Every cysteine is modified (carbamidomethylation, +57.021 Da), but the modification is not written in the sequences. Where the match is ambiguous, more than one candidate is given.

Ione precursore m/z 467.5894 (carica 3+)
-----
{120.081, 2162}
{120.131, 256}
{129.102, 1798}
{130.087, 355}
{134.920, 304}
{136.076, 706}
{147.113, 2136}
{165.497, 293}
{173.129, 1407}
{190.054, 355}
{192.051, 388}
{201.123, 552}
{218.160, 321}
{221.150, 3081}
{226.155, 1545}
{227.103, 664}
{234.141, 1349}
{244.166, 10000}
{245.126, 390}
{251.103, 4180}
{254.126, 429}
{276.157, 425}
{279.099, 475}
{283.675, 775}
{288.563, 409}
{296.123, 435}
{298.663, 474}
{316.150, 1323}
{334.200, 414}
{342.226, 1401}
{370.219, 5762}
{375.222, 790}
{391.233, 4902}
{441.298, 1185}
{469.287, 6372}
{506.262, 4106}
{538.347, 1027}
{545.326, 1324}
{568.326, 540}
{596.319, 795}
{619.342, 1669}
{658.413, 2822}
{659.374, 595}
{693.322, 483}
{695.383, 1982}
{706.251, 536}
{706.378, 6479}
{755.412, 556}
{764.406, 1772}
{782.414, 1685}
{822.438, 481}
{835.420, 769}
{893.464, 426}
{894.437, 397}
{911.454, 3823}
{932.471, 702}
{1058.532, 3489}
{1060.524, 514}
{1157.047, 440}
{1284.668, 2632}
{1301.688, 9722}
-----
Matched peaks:
  120.08 immonium F
  129.10 y1-H2O
  130.09 y1-NH3
  147.11 y1
  173.13 internal SI-CO
  201.12 internal SI
  226.16 y2-H2O
  227.10 internal PE
  244.17 y2
  245.13 internal FP
  283.68 b5(2+)
  316.15 internal SID
  342.23 a3
  370.22 b3
  391.23 y3
  469.29 b4
  506.26 y4
  619.34 y5
  695.38 b6
  706.38 y6
  764.41 b7-H2O
  782.41 b7
  835.42 y7
  932.47 y8
  1284.67 y11-NH3
  1301.69 y11
Best hit: VNRVPESIDFPK
Match probability: 99%
Modifications: none
Precursor error: +0.3 ppm
Intensity explained: 68%
Cleavages seen: 10 of 11
Protein match: Isoleucine--tRNA ligase, cytoplasmic (LOC113503469, A0A7E5WKN8)
Observed mass: 1399.746 Da
Residues whose order the peaks leave open: N2-R3

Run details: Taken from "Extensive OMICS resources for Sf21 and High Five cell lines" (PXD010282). Species in the dataset: Spodoptera frugiperda and Trichoplusia ni. Recorded for this sample: strain: High Five; material: cells; extract: tryptic peptides, high pH reversed-phase prefractionated; method: MaxQuant Andromeda peak list, HCD FTMS. Digested with trypsin. Processing: isotope clusters collapsed and converted to charge 1; other peaks left as measured.